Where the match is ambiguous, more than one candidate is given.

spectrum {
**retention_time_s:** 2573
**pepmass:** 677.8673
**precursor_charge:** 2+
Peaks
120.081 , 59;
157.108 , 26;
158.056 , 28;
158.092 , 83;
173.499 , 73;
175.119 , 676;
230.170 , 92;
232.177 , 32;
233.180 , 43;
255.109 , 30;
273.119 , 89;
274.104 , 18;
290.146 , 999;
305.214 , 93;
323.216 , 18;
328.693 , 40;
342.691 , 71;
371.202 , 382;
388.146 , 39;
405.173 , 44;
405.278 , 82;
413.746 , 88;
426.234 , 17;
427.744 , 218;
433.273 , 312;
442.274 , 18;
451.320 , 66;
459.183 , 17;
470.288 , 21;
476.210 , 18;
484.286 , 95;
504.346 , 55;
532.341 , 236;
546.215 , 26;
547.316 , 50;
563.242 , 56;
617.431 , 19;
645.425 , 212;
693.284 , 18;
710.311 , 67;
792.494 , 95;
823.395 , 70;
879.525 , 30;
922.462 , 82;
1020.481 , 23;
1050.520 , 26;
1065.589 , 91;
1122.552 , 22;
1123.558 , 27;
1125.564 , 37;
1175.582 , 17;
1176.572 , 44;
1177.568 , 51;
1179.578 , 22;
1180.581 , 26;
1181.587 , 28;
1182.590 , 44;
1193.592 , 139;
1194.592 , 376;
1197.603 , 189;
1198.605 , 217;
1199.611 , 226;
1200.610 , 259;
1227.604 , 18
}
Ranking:
1. [+304.2071]-QVLFSADDR (0.99)
Calculated monoisotopic mass: 1353.7213 Da
Mass error: -0.9 ppm
Cleavages seen: 8 of 8
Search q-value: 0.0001
Residues the ladder does not order: none
Peak identities: 175.12 (y1 +R) | 290.15 (y2 +D) | 405.17 (y3 +D) | 476.21 (y4 +A) | 563.24 (y5 +S) | 710.31 (y6 +F) | 823.40 (y7 +L) | 922.46 (y8 +V) | 433.27 (b1 +[+304.2071]-Q) | 532.34 (b2 +V) | 645.43 (b3 +L) | 792.49 (b4 +F) | 879.53 (b5 +S) | 1065.59 (b7 +AD) | 157.11 (y1-18) | 158.09 (y1-17) | 273.12 (y2-17) | 388.15 (y3-17) | 459.18 (y4-17) | 546.22 (y5-17) | 693.28 (y6-17) | 405.28 (a1) | 504.35 (a2) | 617.43 (a3) | 274.10 (SAD internal) | 120.08 (F immonium) | 305.21 (whole tag)

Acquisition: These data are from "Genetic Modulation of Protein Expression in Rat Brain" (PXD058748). Material from Rattus norvegicus was analysed. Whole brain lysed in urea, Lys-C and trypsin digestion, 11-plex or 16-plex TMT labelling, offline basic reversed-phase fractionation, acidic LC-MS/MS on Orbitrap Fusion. Recorded for this sample: material: whole brain. The digest was prepared with trypsin. The mass spectrometer used was Orbitrap Fusion, with HCD as the fragmentation method.